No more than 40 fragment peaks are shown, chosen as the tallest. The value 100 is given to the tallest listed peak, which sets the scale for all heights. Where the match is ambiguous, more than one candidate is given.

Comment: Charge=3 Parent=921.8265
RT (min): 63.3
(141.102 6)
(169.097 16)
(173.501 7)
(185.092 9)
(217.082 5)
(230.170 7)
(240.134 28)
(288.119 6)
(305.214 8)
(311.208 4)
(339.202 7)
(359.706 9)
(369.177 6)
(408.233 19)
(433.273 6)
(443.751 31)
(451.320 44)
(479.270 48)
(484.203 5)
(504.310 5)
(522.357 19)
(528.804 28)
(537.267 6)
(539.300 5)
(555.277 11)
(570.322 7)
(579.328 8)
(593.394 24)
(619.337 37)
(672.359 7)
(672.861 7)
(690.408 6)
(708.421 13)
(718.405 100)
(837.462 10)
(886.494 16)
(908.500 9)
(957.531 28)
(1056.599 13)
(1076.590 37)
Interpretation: [TMTpro]-QADVPAAVTDAAATTPAAEDAAK[TMTpro], 99%
Formula: C106[13C]14H197N27[15N]4O42
Monoisotopic mass: 2762.4583 Da
Error: -0.2 ppm
Intensity explained: 70%
Protein match: Neuromodulin (Gap43, P07936)
Measured neutral mass: 2762.458 Da
Stretches of unproven order: P5-A6, T9-T15, P16-A17
Peak identities: 141.102 int. PA-CO, 169.097 int. PA, 217.082 int. TD, 240.134 int. PAA, 288.119 int. TDA, 305.214 intact tag, 339.202 int. VPAA, 369.177 int. PAAE, 433.273 b(1), 451.320 y(1), 484.203 int. PAAED, 504.310 b(2), 522.357 y(2), 555.277 int. PAAVTD, 593.394 y(3), 619.337 b(3), 690.408 y(4)-H2O, 708.421 y(4), 718.405 b(4), 837.462 y(5), 886.494 b(6), 908.500 y(6), 957.531 b(7), 1056.599 b(8), 1076.590 y(8)

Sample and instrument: Biological source: Rattus norvegicus. Sample conditions: material: whole brain. The protease used was trypsin. Precursors were fragmented using HCD; instrument: Orbitrap Fusion.